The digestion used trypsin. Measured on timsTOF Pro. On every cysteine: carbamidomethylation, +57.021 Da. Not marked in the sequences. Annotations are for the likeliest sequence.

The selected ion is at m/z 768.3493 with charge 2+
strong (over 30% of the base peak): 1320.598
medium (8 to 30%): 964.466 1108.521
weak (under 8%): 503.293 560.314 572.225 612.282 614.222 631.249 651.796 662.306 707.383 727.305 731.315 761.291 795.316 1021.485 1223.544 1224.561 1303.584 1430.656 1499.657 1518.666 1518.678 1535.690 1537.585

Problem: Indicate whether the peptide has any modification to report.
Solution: Negative.

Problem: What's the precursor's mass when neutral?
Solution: M = (m/z − 1.00728) × 2 = 1534.684 Da.

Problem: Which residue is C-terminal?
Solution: The residue is arginine (R).

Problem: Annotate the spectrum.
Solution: 503.29: y4, 560.31: y5 +G, 707.38: y6 +F, 964.47: y8 +PC, 1021.49: y9 +G, 1108.52: y10 +S, 1223.54: y11 +D, 612.28: y11 2+, 1320.60: y12 +P, 572.23: b6, 651.80: y12-H2O 2+, 1430.66: y13-H2O, 1535.69: precursor, 614.22: int(PDSGPC)

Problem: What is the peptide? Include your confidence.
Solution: SQPDSGPCFGSLQR, secure, 99%